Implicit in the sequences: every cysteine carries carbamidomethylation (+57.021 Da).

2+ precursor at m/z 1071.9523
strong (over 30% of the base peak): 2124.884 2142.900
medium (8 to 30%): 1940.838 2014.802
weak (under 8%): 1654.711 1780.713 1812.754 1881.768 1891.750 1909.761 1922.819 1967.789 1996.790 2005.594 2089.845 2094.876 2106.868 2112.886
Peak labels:
y15	1654.711
y18 +SAQ	1940.838
b18	1909.761
b19 +S	1996.790
y18-H2O	1922.819
b18-H2O	1891.750
a18	1881.768
parent	2142.900
Putative IDs: {"SDSAQGQAAASQQQQQQESK with a calcium ion in place of two protons (+37.947 Da) (unlocalised)": "40%"}
Precursor neutral mass: 2141.890 Da

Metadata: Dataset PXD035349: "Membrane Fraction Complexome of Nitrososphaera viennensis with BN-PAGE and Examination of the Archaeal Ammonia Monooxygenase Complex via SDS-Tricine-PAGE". Species: Nitrososphaera viennensis EN76. Conditions of this sample: strain: EN76; material: membrane fraction; medium: freshwater medium with ammonium chloride and pyruvate; setting: continuous bioreactor culture; extract: n-dodecyl-beta-D-maltoside solubilised membrane proteins, gel bands. Protease used: trypsin. Analysis was carried out on Q Exactive HF. Note that fragments of known charge are reported as if singly charged.